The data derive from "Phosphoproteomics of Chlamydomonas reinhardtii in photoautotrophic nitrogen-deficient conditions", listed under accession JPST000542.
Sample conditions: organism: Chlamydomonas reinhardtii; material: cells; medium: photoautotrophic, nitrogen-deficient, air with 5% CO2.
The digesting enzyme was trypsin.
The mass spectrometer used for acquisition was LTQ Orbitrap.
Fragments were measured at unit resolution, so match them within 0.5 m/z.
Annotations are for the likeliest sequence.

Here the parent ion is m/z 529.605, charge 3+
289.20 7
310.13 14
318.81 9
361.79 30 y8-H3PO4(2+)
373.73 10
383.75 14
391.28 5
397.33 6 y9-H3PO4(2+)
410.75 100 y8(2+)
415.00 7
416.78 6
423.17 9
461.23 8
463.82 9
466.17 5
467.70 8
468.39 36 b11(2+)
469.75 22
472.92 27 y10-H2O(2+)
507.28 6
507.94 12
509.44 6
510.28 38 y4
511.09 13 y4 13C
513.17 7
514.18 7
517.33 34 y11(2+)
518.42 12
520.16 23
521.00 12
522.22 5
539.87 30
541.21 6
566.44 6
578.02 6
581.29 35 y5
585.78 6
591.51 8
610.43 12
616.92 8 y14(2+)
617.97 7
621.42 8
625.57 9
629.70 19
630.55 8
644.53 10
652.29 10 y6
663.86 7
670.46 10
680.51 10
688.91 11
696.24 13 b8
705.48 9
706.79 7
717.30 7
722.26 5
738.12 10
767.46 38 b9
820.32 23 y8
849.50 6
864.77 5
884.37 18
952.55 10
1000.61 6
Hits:
  LLQGAAAAAPAAAPAS(ph)R - 99%
PTMs: phosphorylation on S16; Elemental formula: C65H112N21O23P; Monoisotopic mass: 1585.7978 Da; Matched intensity: 46%; Precursor neutral mass: 1585.793 Da; Order not fixed by the main ion series: L1-Q3, G4-A6, P10-A11, P14-R17